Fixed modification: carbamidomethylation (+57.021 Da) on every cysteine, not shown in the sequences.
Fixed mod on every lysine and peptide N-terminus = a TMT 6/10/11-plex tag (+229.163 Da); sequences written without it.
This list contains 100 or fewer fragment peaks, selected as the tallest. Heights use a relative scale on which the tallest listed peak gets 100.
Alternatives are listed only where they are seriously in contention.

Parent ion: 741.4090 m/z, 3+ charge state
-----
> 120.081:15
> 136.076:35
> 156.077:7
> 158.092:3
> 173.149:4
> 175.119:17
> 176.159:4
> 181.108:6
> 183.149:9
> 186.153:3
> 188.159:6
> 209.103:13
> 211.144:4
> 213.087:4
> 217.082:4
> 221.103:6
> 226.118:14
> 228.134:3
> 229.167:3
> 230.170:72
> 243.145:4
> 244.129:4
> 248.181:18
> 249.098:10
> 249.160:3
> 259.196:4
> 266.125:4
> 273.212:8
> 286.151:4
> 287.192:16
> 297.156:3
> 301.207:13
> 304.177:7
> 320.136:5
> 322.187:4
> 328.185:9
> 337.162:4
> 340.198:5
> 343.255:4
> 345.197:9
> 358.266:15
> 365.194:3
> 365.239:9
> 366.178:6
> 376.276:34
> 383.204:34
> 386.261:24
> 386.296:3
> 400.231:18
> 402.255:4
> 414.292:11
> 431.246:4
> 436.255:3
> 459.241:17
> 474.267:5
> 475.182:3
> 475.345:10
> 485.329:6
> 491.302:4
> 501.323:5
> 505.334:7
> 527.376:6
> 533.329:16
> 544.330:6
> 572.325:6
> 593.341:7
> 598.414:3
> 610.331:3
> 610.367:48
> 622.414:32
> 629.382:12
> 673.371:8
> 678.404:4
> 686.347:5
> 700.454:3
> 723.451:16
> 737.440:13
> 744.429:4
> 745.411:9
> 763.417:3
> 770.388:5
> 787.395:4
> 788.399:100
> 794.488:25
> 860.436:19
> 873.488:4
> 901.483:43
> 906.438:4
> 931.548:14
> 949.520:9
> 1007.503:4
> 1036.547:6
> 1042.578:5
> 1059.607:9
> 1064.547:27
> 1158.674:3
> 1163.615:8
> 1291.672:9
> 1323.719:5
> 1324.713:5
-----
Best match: DNLTDLYVQHAIPLPQR (very strong)
Modified residues: only the fixed ones | Elemental formula: C97[13C]4H161N26[15N]O29 | Calculated mass: 2221.2058 Da | Error: -0.3 ppm | Matched intensity: 57% | Source protein: Ashwin (Q5RJT0) | Protein positions: 47-63 | Protein's organism: Rattus norvegicus | Precursor neutral mass: 2221.205 Da
Fragment assignments:
175.119	y1
400.231	y3
610.367	y5
723.451	y6
794.488	y7
931.548	y8
1059.607	y9
1158.674	y10
345.197	b1
459.241	b2
572.325	b3
673.371	b4
788.399	b5
901.483	b6
1064.547	b7
1163.615	b8
1291.672	b9
158.092	y1-NH3
286.151	y2-NH3
383.204	y3-NH3
593.341	y5-NH3
1042.578	y9-NH3
873.488	y15-H2O²⁺
770.388	b5-H2O
431.246	a2
544.330	a3
1036.547	a7
181.108	int(HA-CO)
183.149	int(IP-CO)
209.103	int(HA)
211.144	int(IP)
217.082	int(TD)
226.118	int(PQ)
228.134	int(NL)
266.125	int(QH)
322.187	int(HAI)
337.162	int(QHA)
365.194	int(VQH)
436.255	int(PLPQ)
136.076	imm. Y
230.170	tag ion

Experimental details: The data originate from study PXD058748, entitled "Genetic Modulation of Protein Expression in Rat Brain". The analysed material came from Rattus norvegicus. Experimental condition: material: whole brain. The protein sample was treated with trypsin for digestion. Note that the data were acquired on Orbitrap Fusion with HCD fragmentation.